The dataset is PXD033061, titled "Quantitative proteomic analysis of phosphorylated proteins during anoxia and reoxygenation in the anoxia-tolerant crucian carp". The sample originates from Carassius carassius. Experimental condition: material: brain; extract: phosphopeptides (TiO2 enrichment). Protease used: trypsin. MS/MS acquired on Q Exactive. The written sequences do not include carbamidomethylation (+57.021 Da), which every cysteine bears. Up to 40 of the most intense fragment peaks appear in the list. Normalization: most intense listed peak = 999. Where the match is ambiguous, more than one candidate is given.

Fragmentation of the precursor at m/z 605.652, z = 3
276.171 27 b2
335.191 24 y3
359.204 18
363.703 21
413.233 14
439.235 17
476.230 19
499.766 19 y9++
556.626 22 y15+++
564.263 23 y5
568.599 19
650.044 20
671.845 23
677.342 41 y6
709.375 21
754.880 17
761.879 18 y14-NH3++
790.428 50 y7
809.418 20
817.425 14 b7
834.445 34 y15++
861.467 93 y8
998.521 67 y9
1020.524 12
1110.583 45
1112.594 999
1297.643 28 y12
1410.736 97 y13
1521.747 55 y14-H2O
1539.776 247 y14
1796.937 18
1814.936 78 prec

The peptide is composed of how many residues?
Its length is 16 residues.

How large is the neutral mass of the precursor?
Result 1813.934 Da; calc: (m/z − 1.00728) × 3.

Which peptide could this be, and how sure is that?
FKEINNAHAILNDSTK (confidence 99%)